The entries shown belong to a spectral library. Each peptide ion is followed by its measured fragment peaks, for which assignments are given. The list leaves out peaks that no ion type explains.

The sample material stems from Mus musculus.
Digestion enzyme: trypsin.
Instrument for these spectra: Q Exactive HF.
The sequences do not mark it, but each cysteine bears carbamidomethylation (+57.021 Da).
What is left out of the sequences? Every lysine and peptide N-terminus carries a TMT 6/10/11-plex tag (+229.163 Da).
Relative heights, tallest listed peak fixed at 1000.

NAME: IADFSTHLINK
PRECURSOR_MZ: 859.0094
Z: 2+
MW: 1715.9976
* 110.072: 205 "Imm-H"
* 120.081: 26 "Imm-F"
* 223.156: 27 "int HL-CO"
* 230.171: 1000 "tag ion"
* 239.114: 25 "int TH"
* 251.150: 35 "int HL"
* 315.260: 191 "a1"
* 326.146: 21 "int STH"
* 343.255: 197 "b1"
* 352.198: 34 "int THL"
* 376.276: 196 "y1"
* 414.292: 79 "b2"
* 439.231: 25 "int STHL"
* 473.292: 31 "y2-NH3"
* 490.320: 219 "y2"
* 501.269: 23 "b7^2"
* 529.319: 458 "b3"
* 603.404: 190 "y3"
* 648.393: 29 "a4"
* 676.389: 84 "b4"
* 716.488: 127 "y4"
* 735.425: 25 "a5"
* 745.409: 23 "b5-H2O"
* 763.420: 122 "b5"
* 846.459: 110 "b6-H2O"
* 853.547: 62 "y5"
* 864.469: 134 "b6"
* 954.595: 24 "y6"
* 973.532: 97 "a7"
* 983.518: 41 "b7-H2O"
* 1001.528: 152 "b7"
* 1041.623: 31 "y7"
* 1086.613: 22 "a8"
* 1114.613: 56 "b8"
* 1188.694: 27 "y8"
* 1227.692: 25 "b9"
* 1341.746: 18 "b10"
Posterior probability: 99%

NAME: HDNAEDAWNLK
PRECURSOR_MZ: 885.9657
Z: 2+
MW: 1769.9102
* 110.072: 43 "Imm-H"
* 159.092: 37 "Imm-W"
* 230.170: 1000 "tag ion"
* 339.234: 83 "a1"
* 367.230: 109 "b1"
* 376.276: 286 "y1"
* 456.210: 19 "b6^2"
* 482.257: 221 "b2"
* 489.360: 90 "y2"
* 568.304: 20 "a3"
* 586.376: 18 "y3-NH3"
* 596.300: 80 "b3"
* 603.405: 95 "y3"
* 639.343: 40 "a4"
* 667.339: 43 "b4"
* 768.384: 27 "a5"
* 789.485: 60 "y4"
* 796.379: 49 "b5"
* 860.521: 80 "y5"
* 877.455: 16 "precursor-NH3^2"
* 911.407: 196 "b6"
* 975.543: 20 "y6"
* 982.443: 70 "b7"
* 1140.529: 20 "a8"
* 1168.522: 20 "b8"
* 1282.561: 32 "b9"
* 1283.562: 38 "b9+i"
Posterior probability: 99%

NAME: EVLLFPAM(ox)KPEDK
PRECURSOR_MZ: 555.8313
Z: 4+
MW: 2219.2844
* 102.056: 40 "Imm-E"
* 120.081: 1000 "Imm-F"
* 141.102: 91 "int PA-CO"
* 169.097: 104 "int PA"
* 199.108: 44 "int PE-CO"
* 227.103: 45 "int PE"
* 230.171: 791 "tag ion"
* 316.133: 40 "int PAM(ox)"
* 331.218: 69 "a1"
* 359.213: 285 "b1"
* 376.276: 498 "y1"
* 430.287: 109 "a2"
* 458.282: 526 "b2"
* 491.304: 88 "y2"
* 537.833: 69 "y5^2"
* 543.372: 106 "a3"
* 571.366: 820 "b3"
* 620.341: 52 "y3"
* 663.397: 265 "y8-CH4SO^2"
* 684.451: 462 "b4"
* 695.395: 57 "y8^2"
* 717.400: 331 "y4"
* 831.521: 53 "b5"
Posterior probability: 99%

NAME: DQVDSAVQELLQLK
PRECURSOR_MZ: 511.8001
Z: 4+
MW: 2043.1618
* 101.072: 202 "Imm-Q"
* 102.056: 57 "Imm-E"
* 215.103: 22 "int VD"
* 215.139: 52 "int EL-CO"
* 225.123: 22 "int EL-H2O"
* 228.135: 152 "int QV"
* 230.114: 66 "int QE-CO"
* 230.171: 325 "tag ion"
* 240.098: 99 "int QE-H2O"
* 242.150: 75 "int LQ"
* 243.134: 23 "int EL"
* 256.093: 65 "int DSA-H2O"
* 258.109: 252 "int QE"
* 274.104: 40 "int DSA"
* 345.197: 330 "b1"
* 353.182: 54 "int QEL-H2O"
* 357.176: 91 "int VQE"
* 371.193: 126 "int QEL"
* 376.276: 1000 "y1"
* 445.261: 176 "a2"
* 473.256: 869 "b2"
* 489.361: 751 "y2"
* 544.330: 82 "a3"
* 572.325: 223 "b3"
* 617.420: 347 "y3"
* 687.352: 371 "b4"
* 713.473: 23 "y4-NH3"
* 730.503: 177 "y4"
* 756.373: 227 "b5-H2O"
* 774.384: 228 "b5"
* 817.425: 72 "a6"
* 827.412: 197 "b6-H2O"
* 843.590: 82 "y5"
* 845.422: 416 "b6"
* 926.477: 64 "b7-H2O"
* 944.490: 144 "b7"
* 972.630: 48 "y6"
* 1072.543: 24 "b8"
Posterior probability: 99%